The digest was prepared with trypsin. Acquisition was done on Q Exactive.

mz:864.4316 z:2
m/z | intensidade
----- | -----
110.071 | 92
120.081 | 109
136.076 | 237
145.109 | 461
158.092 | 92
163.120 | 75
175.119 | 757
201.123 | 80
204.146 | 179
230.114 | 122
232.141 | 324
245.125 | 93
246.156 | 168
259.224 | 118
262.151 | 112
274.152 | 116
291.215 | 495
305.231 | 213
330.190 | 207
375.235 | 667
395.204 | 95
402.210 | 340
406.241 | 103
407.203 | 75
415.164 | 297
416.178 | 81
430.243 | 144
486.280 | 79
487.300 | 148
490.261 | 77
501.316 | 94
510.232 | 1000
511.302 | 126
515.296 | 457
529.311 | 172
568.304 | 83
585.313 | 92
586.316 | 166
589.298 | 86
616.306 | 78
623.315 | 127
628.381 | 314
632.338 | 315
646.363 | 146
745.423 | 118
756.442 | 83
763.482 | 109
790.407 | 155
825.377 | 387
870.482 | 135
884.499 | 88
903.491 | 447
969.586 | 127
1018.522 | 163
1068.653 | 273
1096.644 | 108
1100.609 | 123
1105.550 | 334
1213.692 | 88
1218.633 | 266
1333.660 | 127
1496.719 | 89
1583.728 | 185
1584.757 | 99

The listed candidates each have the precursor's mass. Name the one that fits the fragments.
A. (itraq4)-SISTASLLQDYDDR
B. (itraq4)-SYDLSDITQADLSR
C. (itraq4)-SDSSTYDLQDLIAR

B, (itraq4)-SYDLSDITQADLSR. Looking at matched b and y ions, we get 3 for A, 16 for B and 4 for C.

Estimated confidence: 99%
Fragment annotation: 136.076 -> immonium Y, 145.109 -> whole tag, 158.092 -> y1-NH3, 175.119 -> y1, 201.123 -> int. LS, 204.146 -> a1, 230.114 -> int. TQ, 232.141 -> b1, 245.125 -> y2-NH3, 262.151 -> y2, 375.235 -> y3, 395.204 -> b2, 416.178 -> int. TQAD, 490.261 -> y4, 510.232 -> b3, 623.315 -> b4, 790.407 -> y7, 825.377 -> b6, 903.491 -> y8, 1018.522 -> y9, 1105.550 -> y10, 1218.633 -> y11, 1333.660 -> y12, 1496.719 -> y13